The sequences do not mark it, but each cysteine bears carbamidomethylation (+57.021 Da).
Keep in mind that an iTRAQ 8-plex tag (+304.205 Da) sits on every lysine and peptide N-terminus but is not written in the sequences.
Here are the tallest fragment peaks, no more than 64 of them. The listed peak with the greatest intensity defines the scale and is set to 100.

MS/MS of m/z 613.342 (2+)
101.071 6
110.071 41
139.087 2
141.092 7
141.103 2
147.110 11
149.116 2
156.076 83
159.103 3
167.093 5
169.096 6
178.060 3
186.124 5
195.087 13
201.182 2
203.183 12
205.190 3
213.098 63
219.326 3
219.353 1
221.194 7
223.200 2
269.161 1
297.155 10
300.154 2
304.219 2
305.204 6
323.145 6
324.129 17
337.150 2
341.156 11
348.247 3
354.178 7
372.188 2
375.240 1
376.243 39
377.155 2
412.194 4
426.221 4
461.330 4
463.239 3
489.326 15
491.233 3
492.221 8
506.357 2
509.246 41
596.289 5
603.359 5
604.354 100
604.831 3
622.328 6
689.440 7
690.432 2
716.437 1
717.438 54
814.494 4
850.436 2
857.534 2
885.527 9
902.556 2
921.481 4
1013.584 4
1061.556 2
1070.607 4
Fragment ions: y1 = 156.076, y2 = 213.098, y3 = 341.156, y4 = 412.194, y5 = 509.246, y6 = 622.328, y8 = 850.436, b1 = 376.243, b2 = 489.326, b3 = 604.354, b4 = 717.438, b5 = 814.494, b6 = 885.527, b7 = 1013.584, b8 = 1070.607, y2-H2O = 195.087, y3-H2O = 323.145, y3-NH3 = 324.129, y5-NH3 = 492.221, a1 = 348.247, a2 = 461.330, a4 = 689.440, a6 = 857.534, parent-NH3(2+) = 604.831, internal PA = 169.096, internal PAQ = 297.155, imm. Q = 101.071, imm. H = 110.071
Best candidate: AIDIPAQGH
How sure: 99%
Formula: C47[13C]7H88N15[15N]O16 | Calculated mass: 1224.6769 Da | Cleavages seen: 8 of 8 | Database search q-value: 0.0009 | Neutral mass: 1224.669 Da | Residues whose order the peaks leave open: none

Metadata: This one is from Penaeus vannamei. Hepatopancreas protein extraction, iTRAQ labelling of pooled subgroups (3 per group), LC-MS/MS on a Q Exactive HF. Peptides were produced with trypsin as the protease. Instrument for these spectra: Q Exactive HF.